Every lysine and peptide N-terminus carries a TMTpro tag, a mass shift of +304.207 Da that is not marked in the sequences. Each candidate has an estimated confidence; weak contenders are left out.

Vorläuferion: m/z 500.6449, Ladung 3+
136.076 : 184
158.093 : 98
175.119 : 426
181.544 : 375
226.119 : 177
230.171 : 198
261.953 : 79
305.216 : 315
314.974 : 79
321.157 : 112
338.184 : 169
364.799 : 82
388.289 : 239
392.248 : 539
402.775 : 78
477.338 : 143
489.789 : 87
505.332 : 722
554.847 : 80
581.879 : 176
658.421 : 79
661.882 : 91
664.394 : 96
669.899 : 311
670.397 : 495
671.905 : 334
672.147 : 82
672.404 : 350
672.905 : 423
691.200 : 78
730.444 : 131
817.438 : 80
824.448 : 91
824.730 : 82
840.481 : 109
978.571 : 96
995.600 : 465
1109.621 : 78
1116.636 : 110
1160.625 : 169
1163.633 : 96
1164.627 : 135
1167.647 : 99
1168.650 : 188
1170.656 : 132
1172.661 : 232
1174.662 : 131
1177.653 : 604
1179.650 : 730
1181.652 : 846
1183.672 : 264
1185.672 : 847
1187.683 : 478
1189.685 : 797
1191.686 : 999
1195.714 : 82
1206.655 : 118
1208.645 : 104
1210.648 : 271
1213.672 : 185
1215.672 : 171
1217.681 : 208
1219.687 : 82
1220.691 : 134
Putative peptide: SLPQKYR
How sure: 95%
Modifications: only the fixed ones
Molecular formula: C56[13C]14H116N14[15N]4O17
Precursor error: +0.8 ppm
Share of listed intensity explained: 24%
Bonds covered: 5 of 6
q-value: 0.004
Observed mass: 1498.913 Da
Order taken from the database: P3-Q4
Peaks accounted for: y1 175.119; y2 338.184; y5 995.600; y6++ 554.847; b1 392.248; b2 505.332; b4 730.444; b5++ 581.879; y1-NH3 158.093; y2-NH3 321.157; y5-NH3 978.571; y5-NH3++ 489.789; a2 477.338; internal-PQK 658.421; immonium Y 136.076; intact tag 305.216

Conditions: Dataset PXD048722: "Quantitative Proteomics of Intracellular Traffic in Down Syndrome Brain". The specimen is from Mus musculus. Cortex synaptic (Triton-insoluble) fraction; urea/thiourea extraction, barocycler trypsin digestion, TMTpro 16plex labelling, high-pH reversed-phase fractionation with concatenation; nanoLC C18 on Orbitrap Eclipse with FAIMS (CV -45/-60/-75), HCD MS2. The digesting enzyme was trypsin.